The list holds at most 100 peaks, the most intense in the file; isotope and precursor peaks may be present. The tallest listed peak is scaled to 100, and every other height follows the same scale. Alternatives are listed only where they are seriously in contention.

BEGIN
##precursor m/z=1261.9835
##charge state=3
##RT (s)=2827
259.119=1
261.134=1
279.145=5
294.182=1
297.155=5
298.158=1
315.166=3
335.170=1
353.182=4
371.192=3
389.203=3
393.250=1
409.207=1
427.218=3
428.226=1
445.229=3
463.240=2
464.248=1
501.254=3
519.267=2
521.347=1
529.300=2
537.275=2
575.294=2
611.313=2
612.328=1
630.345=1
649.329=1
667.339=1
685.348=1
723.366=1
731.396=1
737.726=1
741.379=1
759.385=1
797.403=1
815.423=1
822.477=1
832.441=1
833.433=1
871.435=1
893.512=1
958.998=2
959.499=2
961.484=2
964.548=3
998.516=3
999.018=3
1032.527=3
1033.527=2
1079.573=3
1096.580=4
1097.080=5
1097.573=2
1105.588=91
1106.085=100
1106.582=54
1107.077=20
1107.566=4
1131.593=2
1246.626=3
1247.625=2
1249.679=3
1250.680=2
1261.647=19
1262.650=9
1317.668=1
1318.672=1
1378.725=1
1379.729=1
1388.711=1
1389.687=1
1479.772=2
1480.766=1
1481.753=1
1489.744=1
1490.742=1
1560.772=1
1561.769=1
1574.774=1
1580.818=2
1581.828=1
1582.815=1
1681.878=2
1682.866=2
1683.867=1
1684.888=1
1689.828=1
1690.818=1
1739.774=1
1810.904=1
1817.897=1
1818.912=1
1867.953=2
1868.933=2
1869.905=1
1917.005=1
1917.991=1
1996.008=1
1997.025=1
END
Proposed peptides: not identified
Precursor neutral mass: 3782.929 Da

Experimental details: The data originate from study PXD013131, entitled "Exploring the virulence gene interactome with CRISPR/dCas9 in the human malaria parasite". The sample derives from Plasmodium falciparum 3D7. Sample details: strain: 3D7. Digest: trypsin. Fragmentation by HCD; spectra measured on Q Exactive HF-X.